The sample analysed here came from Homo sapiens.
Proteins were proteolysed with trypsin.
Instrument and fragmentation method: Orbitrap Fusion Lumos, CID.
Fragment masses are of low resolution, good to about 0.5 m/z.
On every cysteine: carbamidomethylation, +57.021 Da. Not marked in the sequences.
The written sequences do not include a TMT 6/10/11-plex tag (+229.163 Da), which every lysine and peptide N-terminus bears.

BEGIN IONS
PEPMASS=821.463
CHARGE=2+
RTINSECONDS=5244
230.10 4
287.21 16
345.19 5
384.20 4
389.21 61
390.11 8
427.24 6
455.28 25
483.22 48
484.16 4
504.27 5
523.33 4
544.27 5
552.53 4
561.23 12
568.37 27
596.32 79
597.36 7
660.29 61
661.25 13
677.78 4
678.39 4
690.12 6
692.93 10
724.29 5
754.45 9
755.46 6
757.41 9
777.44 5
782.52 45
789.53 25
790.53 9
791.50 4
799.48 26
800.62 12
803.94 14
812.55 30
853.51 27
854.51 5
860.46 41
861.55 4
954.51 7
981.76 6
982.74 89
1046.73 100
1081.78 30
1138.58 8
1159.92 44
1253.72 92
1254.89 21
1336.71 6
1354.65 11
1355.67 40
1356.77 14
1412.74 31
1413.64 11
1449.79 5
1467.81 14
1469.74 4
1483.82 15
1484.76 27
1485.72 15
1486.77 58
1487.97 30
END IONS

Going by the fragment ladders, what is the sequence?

The precursor ion at m/z 821.463 carries charge 2+, so its neutral mass is 1640.911 Da.

y series (read from the C-terminus; start 19.018, water plus a proton):
y? 389.21: +370.19 = a stretch that the mass alone does not identify
y? 504.27: +115.06 = D
y? 561.23: +56.96 = G
y? 660.29: +99.06 = V
y? 789.53: +129.24 = E
y? 860.46: +70.93 = A
y? 1046.73: +186.27 = W
y? 1159.92: +113.19 = L/I
y? 1355.67: +195.75 = a gap, perhaps P + V
The last y ion falls 286.25 short of MH+, which corresponds to G with the terminal +229.16

b series | from N-terminus | start H+ (1.007):
b1 287.21: +286.20 = G with the terminal +229.16
b2 384.20: +96.99 = P
b3 483.22: +99.02 = V
b4 596.32: +113.10 = L/I
b5 782.52: +186.20 = W
b6 853.51: +70.99 = A
b7 982.74: +129.23 = E
b8 1081.78: +99.04 = V
b9 1138.58: +56.80 = G
b10 1253.72: +115.14 = D
b11 1354.65: +100.93 = T
b12 1467.81: +113.16 = L/I
Last b ion to MH+ minus water: 156.10 = R

The peptide in the match is GPVIWAEVGDTIR, at 1640.909 Da by calculation. The ladders do not distinguish L from I.

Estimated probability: 99%
Matched peaks: 1046.73 = y9, 1253.72 = b10, 982.74 = b7, 596.32 = b4, 389.21 = y3, 660.29 = y6, 483.22 = b3, 782.52 = b5, 1159.92 = y10, 860.46 = y8, 1355.67 = y12, 812.55 = prec-18^2+, 1081.78 = b8, 568.37 = a4, 853.51 = b6, 789.53 = y7, 455.28 = a3, 1254.89 = b10 M+1, 287.21 = b1, 1467.81 = b12, 1356.77 = y12 M+1, 661.25 = y6 M+1, 561.23 = y5, 1354.65 = b11, 790.53 = y7 M+1, 754.45 = a5, 1138.58 = b9, 390.11 = y3 M+1, 954.51 = a7, 597.36 = b4 M+1, 1336.71 = b11-18, 544.27 = y5-17, 854.51 = b6 M+1, 1449.79 = b12-18, 504.27 = y4, 678.39 = y12^2+, 384.20 = b2, 484.16 = b3 M+1, 861.55 = y8 M+1